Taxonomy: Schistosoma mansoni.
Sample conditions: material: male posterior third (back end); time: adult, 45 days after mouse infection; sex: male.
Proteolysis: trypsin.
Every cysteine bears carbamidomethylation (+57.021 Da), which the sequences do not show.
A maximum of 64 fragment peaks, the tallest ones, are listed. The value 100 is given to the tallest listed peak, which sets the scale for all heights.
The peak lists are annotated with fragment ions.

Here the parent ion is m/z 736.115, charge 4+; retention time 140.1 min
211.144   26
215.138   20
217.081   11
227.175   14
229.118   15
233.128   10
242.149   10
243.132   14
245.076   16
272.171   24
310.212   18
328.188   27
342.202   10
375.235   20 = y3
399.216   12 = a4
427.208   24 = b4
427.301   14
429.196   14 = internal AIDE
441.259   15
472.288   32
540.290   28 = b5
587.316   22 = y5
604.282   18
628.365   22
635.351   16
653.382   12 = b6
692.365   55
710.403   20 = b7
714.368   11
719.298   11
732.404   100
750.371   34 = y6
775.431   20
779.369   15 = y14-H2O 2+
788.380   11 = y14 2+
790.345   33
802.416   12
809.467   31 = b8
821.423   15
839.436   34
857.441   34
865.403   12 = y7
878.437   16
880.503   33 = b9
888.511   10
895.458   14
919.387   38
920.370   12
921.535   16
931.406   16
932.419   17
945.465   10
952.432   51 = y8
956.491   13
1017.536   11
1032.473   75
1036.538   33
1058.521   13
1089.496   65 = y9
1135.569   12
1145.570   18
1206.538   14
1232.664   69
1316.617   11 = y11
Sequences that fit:
1. AFAHIIGVAIDEESATNLHSDYPDSIR | almost certain
PTMs: none; Monoisotopic mass: 2940.4254 Da; Measured neutral mass: 2940.431 Da; Residues whose order the peaks leave open: A1-H4, I10-E13, S14-T16, N17-L18, P23-D24, S25-R27